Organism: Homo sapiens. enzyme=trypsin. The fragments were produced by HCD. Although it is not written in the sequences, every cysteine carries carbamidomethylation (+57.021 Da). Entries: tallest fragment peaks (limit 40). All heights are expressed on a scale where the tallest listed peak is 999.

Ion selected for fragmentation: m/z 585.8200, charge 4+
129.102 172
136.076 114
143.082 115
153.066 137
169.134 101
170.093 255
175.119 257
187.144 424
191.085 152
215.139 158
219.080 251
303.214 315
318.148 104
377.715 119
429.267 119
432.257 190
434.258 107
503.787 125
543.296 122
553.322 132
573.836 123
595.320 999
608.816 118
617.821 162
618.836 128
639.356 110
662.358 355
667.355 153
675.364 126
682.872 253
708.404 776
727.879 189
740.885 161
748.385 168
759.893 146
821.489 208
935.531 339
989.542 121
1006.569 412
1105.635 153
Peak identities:
* 595.320 = y4
* 708.404 = y5
* 187.144 = int. TL-CO
* 1006.569 = y8
* 662.358 = y11 2+
* 935.531 = y7
* 303.214 = y2
* 175.119 = y1
* 219.080 = int. MS
* 821.489 = y6
* 432.257 = y3
* 727.879 = y12 2+
* 215.139 = int. TL
* 1105.635 = y9
* 191.085 = int. MS-CO
* 553.322 = y9 2+
* 503.787 = y8 2+
* 543.296 = y18 4+
* 989.542 = y8-NH3
* 143.082 = a1
* 136.076 = immonium Y
* 318.148 = int. SMV
Sequences that fit:
  (ac)-QIKPYTLMSMVANLLYEKR 0.99
Theoretical neutral mass: 2339.2381 Da
Intensity explained: 69%
Protein's organism: Homo sapiens